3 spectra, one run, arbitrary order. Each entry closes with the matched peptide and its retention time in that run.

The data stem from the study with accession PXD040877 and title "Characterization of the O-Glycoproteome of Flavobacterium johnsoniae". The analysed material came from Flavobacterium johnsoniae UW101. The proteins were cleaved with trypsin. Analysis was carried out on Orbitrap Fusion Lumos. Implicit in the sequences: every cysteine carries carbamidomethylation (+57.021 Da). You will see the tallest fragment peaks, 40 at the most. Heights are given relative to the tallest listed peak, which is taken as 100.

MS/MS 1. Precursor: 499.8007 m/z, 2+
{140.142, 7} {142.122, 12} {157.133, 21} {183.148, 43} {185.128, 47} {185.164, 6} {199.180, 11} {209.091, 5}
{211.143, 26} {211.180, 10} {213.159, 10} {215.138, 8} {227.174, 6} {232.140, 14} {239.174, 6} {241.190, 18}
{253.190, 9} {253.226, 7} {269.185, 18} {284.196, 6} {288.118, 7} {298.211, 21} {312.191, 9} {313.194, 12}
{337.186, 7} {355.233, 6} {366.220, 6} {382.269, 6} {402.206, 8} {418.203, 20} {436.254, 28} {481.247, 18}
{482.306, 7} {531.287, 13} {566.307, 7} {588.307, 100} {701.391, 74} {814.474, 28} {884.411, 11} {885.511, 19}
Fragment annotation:
y2: 232.140
y4: 418.203
y5: 531.287
y6: 588.307
y7: 701.391
y8: 814.474
y9: 885.511
b2: 185.128
b3: 298.211
a2: 157.133
int. IL-CO: 199.180
int. IL: 227.174
int. ILG: 284.196
int. AILG: 355.233
Rank 1: IAILGLGEGR
Match confidence: 99%
RT (min): 35.6

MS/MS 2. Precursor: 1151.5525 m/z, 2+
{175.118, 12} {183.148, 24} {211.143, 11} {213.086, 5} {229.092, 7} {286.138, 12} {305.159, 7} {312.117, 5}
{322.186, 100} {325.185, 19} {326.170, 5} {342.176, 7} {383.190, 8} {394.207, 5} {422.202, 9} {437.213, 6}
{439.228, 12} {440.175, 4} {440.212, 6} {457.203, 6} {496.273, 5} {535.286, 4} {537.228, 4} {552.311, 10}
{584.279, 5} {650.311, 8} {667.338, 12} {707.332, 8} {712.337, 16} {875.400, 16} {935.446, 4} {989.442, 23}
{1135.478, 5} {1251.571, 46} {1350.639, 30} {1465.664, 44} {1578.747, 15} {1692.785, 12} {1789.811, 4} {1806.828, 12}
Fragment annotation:
y1: 175.118
y2: 322.186
y3: 437.213
y4: 584.279
y6: 712.337
y7: 875.400
y8: 989.442
y10: 1251.571
y11: 1350.639
y12: 1465.664
y13: 1578.747
y14: 1692.785
y15: 1806.828
b3: 286.138
b4: 383.190
b5: 496.273
y2-NH3: 305.159
y9-NH3: 1135.478
y15-NH3: 1789.811
b7-NH3: 707.332
b9-NH3: 935.446
int. PI-CO: 183.148
int. PI: 211.143
int. DP: 213.086
int. NN: 229.092
int. PIN: 325.185
int. DPI: 326.170
int. INN: 342.176
int. PINN: 439.228
int. DPIN: 440.212
int. NNLD: 457.203
int. PINNL: 552.311
int. PINNLD: 667.338
Rank 1: VADPINNLDVVYNYGAFDFR
Match confidence: 99%
RT (min): 45.6

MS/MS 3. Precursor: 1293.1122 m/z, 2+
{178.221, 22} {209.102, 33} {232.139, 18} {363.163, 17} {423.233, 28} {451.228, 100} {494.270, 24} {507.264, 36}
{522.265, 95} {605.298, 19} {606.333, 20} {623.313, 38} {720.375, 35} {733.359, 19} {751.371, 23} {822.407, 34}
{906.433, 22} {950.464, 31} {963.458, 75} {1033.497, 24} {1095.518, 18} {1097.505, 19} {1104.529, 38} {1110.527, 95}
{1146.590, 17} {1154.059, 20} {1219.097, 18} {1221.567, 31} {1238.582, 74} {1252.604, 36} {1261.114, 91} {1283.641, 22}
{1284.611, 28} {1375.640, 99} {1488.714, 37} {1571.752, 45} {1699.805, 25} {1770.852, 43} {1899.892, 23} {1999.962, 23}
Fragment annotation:
y2: 232.139
y4: 507.264
y5: 606.333
y6: 720.375
y8: 906.433
y9: 963.458
y10: 1110.527
y11: 1238.582
y12: 1375.640
y13: 1488.714
b4: 451.228
b5: 522.265
b6: 623.313
b7: 751.371
b8: 822.407
b9: 950.464
b10: 1097.505
y11-NH3: 1221.567
y16-CH4SO: 1770.852
y18-CH4SO: 1999.962
b6-H2O: 605.298
b7-H2O: 733.359
b10-CH4SO: 1033.497
b11-CH4SO: 1146.590
b12-CH4SO: 1283.641
a4: 423.233
a5: 494.270
prec-CH4SO(2+): 1261.114
int. HA: 209.102
Rank 1: DVVHATQAQM(ox)LHQFGGENVFQGR
Match confidence: 99%
RT (min): 30.9